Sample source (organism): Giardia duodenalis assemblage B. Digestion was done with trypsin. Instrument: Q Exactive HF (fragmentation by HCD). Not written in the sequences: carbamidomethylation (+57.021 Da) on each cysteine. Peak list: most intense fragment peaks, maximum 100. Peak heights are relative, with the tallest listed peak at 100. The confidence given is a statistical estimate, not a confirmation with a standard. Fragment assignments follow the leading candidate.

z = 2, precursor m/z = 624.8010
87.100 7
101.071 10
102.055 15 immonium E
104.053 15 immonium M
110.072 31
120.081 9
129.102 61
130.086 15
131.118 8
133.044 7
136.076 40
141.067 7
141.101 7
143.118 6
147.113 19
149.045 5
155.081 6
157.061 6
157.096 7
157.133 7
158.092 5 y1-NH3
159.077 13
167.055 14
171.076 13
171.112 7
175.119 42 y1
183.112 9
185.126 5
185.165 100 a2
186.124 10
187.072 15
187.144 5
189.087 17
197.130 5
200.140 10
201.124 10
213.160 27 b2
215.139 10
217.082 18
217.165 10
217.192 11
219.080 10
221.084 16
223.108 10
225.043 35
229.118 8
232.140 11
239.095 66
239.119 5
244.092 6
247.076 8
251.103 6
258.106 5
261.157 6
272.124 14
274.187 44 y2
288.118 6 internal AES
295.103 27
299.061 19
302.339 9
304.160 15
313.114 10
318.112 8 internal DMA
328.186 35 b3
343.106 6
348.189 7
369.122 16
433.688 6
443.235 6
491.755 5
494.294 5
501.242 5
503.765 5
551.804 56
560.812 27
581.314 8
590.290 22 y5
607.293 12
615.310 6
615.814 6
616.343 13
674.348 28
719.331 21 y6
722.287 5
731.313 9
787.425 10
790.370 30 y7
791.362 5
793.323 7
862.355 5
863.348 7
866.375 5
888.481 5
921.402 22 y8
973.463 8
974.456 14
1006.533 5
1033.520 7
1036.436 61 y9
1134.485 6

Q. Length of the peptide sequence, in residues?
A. It contains 11 residues.

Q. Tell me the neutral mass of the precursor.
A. 1247.587 Da, i.e. (m/z − 1.00728) × 2.

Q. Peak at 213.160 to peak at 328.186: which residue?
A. For a gap of 115.026, the match is aspartate (D), with residue mass 115.027.

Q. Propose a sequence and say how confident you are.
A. VIDMAESNDVR
How sure: very strong, 99%
Could also be: none

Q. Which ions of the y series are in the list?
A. y1, y2, y5, y6, y7, y8 and y9.

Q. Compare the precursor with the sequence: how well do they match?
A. Expected m/z 624.7981; deviation +4.7 ppm.